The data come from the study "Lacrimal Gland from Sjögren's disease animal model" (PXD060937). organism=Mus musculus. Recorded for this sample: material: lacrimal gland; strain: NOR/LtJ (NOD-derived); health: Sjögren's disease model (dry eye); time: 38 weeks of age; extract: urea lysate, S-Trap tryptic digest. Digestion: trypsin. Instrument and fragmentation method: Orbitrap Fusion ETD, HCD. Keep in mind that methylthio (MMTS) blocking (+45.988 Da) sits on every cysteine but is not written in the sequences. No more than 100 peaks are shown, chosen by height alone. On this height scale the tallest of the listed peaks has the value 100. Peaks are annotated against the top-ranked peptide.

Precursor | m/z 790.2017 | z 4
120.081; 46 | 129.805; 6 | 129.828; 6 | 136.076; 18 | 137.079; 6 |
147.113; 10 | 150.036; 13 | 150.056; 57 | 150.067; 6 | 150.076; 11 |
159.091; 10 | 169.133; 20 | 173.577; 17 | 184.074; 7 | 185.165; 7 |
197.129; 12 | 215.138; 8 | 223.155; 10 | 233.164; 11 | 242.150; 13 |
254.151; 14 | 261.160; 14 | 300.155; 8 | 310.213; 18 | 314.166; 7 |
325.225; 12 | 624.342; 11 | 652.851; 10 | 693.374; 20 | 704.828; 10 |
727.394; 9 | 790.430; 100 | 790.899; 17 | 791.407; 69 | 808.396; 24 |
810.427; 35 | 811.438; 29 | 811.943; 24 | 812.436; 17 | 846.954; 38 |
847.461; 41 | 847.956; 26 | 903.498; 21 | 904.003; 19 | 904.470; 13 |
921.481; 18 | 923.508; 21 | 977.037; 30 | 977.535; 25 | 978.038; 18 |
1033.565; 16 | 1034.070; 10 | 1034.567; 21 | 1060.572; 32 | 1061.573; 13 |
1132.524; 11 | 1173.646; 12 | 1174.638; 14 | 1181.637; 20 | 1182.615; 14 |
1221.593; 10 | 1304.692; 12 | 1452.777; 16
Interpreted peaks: y(5)+ = 624.342, y(6)+ +W = 810.427, y(7)+ +I = 923.508, y(8)+ +H = 1060.572, y(9)+ +L = 1173.646, y(10)+ +M = 1304.692, y(10)++ = 652.851, y(14)++ = 846.954, y(15)++ +I = 903.498, y(16)++ +F = 977.037, y(17)++ +L = 1033.565, b(3)+ +VGP = 254.151, internal PV-CO = 169.133, internal PV = 197.129, internal LF-CO = 233.164, internal AAV = 242.150, internal LF = 261.160, internal PVL = 310.213, Imm-F = 120.081, Imm-Y = 136.076, Imm-W = 159.091, y(14)++ 13C = 847.461, y(14)++ 13C2 = 847.956, y(15)++ 13C = 904.003, y(16)++ 13C = 977.535, y(16)++ 13C2 = 978.038, y(17)++ 13C = 1034.070, y(17)++ 13C2 = 1034.567, y(8)+ 13C = 1061.573
Likeliest peptide: VGPVPVLVMSLLFIAAVFMLHIWGKYTR
Confidence: 90%
PTMs: none | Formula: C154H241N35O32S2 | Calculated mass: 3156.7748 Da | Mass error: +0.9 ppm | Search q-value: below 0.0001 | Protein's organism: Mus musculus | Neutral mass: 3156.778 Da